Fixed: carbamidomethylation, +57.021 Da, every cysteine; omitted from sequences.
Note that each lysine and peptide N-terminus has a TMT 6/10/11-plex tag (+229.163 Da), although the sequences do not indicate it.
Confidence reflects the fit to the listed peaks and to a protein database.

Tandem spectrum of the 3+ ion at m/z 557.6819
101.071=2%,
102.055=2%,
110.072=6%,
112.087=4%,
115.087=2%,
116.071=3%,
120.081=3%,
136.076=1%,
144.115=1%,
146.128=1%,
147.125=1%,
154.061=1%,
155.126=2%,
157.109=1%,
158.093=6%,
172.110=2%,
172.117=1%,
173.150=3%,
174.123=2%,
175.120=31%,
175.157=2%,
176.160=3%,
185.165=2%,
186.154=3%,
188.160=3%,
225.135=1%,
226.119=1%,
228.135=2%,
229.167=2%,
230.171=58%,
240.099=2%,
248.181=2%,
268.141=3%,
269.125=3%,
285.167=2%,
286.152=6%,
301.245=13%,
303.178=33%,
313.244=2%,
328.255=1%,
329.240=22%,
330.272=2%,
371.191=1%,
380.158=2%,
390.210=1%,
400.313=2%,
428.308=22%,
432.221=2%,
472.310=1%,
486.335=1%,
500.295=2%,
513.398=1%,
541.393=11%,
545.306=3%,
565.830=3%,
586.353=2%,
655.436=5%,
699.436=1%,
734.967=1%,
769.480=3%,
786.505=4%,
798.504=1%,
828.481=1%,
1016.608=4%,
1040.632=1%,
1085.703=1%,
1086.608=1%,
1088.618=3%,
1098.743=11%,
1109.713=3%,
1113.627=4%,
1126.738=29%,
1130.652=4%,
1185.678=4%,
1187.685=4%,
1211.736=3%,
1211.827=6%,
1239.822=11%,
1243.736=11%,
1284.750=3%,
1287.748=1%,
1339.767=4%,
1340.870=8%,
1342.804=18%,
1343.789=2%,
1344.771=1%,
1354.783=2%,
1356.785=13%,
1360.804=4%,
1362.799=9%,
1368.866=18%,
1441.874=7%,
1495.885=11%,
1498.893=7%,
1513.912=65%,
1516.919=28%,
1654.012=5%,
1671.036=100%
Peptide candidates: {"VVINNKLEQR": 0.99}
Modifications: only the fixed ones
Elemental formula: C68[13C]8H133N19[15N]2O20
Calculated monoisotopic mass: 1670.0245 Da
Precursor error: -0.4 ppm
Intensity explained: 64%
Bond coverage: 9 of 9
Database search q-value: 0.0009
Organism: Homo sapiens
Neutral mass: 1670.024 Da
Order not shown by the fragments: none
Fragment annotation: 175.120: y1, 303.178: y2, 432.221: y3, 545.306: y4, 1016.608: y6, 1130.652: y7, 565.830: y7²⁺, 1243.736: y8, 1342.804: y9, 329.240: b1, 428.308: b2, 541.393: b3, 655.436: b4, 769.480: b5, 1126.738: b6, 1239.822: b7, 1368.866: b8, 157.109: y1-H2O, 158.093: y1-NH3, 285.167: y2-H2O, 286.152: y2-NH3, 500.295: y6-NH3²⁺, 1113.627: y7-NH3, 1109.713: b6-NH3, 301.245: a1, 400.313: a2, 513.398: a3, 1098.743: a6, 1211.827: a7, 1340.870: a8, 1671.036: p, 371.191: int. LEQ, 586.353: int. NNK, 699.436: int. INNK, 101.071: imm Q, 102.055: imm E, 112.087: imm R-NH3, 230.171: whole tag

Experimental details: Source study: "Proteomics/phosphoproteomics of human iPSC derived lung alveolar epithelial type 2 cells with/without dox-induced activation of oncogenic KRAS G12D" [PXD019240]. Origin (species): Homo sapiens. The protease here was trypsin. The data come from Q Exactive HF-X. Where isotope peaks gave a fragment's charge, it was converted to its singly charged m/z.